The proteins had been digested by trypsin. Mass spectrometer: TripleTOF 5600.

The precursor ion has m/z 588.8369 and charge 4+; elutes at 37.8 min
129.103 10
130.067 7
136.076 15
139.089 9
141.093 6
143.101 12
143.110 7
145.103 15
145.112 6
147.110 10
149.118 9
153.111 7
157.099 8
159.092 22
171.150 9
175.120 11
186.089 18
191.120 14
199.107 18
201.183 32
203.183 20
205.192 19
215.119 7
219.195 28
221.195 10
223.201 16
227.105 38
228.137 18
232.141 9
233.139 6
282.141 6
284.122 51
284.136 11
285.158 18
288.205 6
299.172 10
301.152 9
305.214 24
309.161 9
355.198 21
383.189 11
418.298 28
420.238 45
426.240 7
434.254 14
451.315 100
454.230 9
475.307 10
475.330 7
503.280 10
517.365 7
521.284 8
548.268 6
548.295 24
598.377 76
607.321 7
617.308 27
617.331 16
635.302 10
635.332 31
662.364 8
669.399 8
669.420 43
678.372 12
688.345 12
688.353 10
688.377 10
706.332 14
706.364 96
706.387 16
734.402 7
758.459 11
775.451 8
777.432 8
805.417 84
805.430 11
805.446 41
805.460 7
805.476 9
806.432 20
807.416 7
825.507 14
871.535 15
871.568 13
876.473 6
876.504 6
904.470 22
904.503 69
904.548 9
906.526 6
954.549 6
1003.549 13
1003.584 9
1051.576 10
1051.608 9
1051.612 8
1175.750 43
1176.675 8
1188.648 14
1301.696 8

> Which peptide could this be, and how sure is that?
[+304.2054]-DQSAVVVQGLPEGVAFK[+304.2054], 99%

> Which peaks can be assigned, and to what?
284.122: internal PEG, 299.172: internal QGL, 305.214: cleaved tag, 383.189: internal PEGV, 420.238: b1, 451.315: y1, 454.230: internal PEGVA, 548.295: b2, 598.377: y2, 617.308: b3-18, 635.332: b3, 669.420: y3, 678.372: a4, 688.353: b4-18, 706.364: b4, 777.432: a5, 805.430: b5, 825.507: y5, 876.504: a6, 904.503: b6, 954.549: y6, 1003.584: b7, 1051.608: y7, 1176.675: precursor^2+, 1188.648: b9

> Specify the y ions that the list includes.
y1, y2, y3, y5, y6 and y7.

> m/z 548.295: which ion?
m/z 548.295 is identified as b2, representing the first 2 residues (DQ), charge 1+.

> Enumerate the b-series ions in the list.
b1, b2, b3, b4, b5, b6, b7 and b9.